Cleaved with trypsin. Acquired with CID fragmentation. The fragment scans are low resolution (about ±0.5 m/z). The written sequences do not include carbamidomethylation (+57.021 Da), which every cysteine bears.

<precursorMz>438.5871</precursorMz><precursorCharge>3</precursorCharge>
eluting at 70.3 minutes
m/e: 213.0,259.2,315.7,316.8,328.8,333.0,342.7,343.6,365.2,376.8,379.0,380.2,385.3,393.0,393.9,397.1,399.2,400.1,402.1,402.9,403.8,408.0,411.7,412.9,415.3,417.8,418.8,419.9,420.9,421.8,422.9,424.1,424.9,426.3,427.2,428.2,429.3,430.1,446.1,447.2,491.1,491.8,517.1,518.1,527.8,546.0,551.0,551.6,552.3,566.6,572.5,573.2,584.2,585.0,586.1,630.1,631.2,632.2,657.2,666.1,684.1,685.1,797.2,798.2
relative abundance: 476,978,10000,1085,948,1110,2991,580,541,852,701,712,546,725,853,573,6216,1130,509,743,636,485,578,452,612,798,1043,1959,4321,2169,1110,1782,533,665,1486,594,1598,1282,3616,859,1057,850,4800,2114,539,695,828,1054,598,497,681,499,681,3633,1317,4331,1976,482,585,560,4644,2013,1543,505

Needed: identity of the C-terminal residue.
That is lysine (K).

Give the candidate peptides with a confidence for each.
{"IVADEGVLALWK": "secure, 99%"}

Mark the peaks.
315.7 y5²⁺; 399.2 b8²⁺; 517.1 y4; 684.1 b7; 630.1 y5; 585.0 b6; 446.1 y3; 342.7 b7²⁺; 518.1 y4+i; 685.1 b7+i; 631.2 y5+i; 797.2 b8; 586.1 b6+i; 333.0 y2; 491.1 b10²⁺; 551.6 y10²⁺; 259.2 y4²⁺; 447.2 y3+i; 393.9 y7²⁺; 584.2 b11²⁺; 365.2 y6²⁺; 798.2 b8+i; 213.0 b2

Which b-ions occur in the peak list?
b2, b6, b7, b8, b10 and b11.

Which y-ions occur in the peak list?
y2, y3, y4, y5, y6, y7 and y10.

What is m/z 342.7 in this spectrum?
The peak at m/z 342.7 is b7²⁺: the first 7 residues (IVADEGV), charge 2+.